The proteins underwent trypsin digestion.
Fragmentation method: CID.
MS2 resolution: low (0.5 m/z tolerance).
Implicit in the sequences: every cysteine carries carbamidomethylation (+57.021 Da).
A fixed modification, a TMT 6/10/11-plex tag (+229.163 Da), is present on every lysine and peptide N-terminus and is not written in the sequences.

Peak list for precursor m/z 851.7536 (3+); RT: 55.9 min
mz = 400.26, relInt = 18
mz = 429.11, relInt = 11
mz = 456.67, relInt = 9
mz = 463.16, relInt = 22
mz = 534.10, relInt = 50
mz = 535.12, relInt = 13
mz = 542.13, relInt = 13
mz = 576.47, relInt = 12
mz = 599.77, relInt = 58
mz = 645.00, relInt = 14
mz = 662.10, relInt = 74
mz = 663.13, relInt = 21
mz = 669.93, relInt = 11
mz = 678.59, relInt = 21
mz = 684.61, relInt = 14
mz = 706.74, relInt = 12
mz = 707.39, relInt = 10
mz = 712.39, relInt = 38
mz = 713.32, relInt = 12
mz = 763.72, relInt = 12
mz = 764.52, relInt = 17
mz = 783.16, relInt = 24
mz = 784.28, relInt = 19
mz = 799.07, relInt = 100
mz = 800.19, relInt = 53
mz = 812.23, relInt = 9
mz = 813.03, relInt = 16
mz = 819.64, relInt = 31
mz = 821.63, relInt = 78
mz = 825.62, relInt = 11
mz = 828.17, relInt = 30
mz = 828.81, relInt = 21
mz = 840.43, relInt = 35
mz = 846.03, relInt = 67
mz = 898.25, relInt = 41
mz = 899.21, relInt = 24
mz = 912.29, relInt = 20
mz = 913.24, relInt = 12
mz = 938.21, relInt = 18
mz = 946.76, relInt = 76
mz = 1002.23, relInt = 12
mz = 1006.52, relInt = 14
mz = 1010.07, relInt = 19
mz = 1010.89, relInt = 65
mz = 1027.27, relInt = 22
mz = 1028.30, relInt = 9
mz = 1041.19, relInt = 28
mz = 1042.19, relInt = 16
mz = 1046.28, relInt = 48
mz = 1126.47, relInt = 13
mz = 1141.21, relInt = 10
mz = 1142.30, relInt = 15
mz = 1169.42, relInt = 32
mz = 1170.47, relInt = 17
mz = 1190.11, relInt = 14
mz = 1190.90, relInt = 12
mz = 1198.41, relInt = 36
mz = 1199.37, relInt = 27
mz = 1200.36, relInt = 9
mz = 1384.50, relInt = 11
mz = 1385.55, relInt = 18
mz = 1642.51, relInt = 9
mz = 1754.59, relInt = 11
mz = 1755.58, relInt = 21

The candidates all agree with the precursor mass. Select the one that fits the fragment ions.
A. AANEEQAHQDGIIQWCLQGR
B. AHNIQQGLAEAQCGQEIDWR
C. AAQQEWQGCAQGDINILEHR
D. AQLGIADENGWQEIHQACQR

Candidate D: AQLGIADENGWQEIHQACQR.

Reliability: 99%
Marked peaks:
  400.26 y6^2
  429.11 b2
  456.67 y7^2
  463.16 y3
  534.10 y4
  535.12 y4 isotope
  542.13 b3
  599.77 b10^2
  645.00 y5-NH3
  662.10 y5
  663.13 y5 isotope
  678.59 y10^2
  706.74 y11^2
  712.39 b5
  713.32 b5 isotope
  763.72 y12^2
  783.16 b6
  799.07 y6
  800.19 y6 isotope
  812.23 b13-H2O^2
  821.63 b13^2
  828.17 y13^2
  898.25 b7
  899.21 b7 isotope
  912.29 y7
  913.24 y7 isotope
  946.76 b15^2
  1006.52 y17^2
  1010.89 b16^2
  1027.27 b8
  1028.30 b8 isotope
  1041.19 y8
  1042.19 y8 isotope
  1046.28 b17^2
  1169.42 y9
  1170.47 y9 isotope
  1190.11 b19^2
  1198.41 b10
  1199.37 b10 isotope
  1384.50 b11
  1754.59 b14